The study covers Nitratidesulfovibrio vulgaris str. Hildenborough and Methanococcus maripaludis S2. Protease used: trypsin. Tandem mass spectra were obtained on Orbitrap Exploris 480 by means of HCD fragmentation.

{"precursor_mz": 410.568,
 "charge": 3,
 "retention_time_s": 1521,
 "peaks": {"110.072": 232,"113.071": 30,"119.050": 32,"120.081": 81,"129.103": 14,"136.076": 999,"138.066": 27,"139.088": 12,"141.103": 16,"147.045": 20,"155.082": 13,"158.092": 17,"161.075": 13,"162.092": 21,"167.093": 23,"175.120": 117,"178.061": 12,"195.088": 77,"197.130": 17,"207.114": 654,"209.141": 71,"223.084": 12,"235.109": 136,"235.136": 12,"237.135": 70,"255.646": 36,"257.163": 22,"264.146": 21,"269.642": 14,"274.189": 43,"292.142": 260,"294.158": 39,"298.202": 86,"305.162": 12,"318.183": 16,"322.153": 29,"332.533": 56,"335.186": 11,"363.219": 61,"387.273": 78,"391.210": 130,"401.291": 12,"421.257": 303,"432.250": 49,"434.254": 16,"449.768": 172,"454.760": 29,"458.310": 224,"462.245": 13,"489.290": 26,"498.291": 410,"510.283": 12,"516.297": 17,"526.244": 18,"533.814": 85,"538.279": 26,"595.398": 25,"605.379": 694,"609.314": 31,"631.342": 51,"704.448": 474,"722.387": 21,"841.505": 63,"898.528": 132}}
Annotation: y1 at 175.120, y2 at 274.189, y3 at 387.273, y4 at 458.310, y5 at 605.379, y6 at 704.448, y7 at 841.505, y7^2 at 421.257, y8 at 898.528, y8^2 at 449.768, y9^2 at 498.291, y9^3 at 332.533, y10^2 at 533.814, b2 at 235.109, b5 at 526.244, y1-NH3 at 158.092, y2-NH3 at 257.163, a2 at 207.114, int. PG at 155.082, int. GH-CO at 167.093, int. GH at 195.088, int. HV-CO at 209.141, int. HV at 237.135, int. PGH at 292.142, int. GHV at 294.158, int. VFA at 318.183, int. PGHV at 391.210, int. PGHVF at 538.279, int. PGHVFA at 609.314, H immonium at 110.072, F immonium at 120.081, Y immonium at 136.076
Rank 1: YAPGHVFALVR
Reliability: 99%
Taxon: Nitratidesulfovibrio vulgaris
Measured neutral mass: 1228.682 Da
Stretches of unproven order: none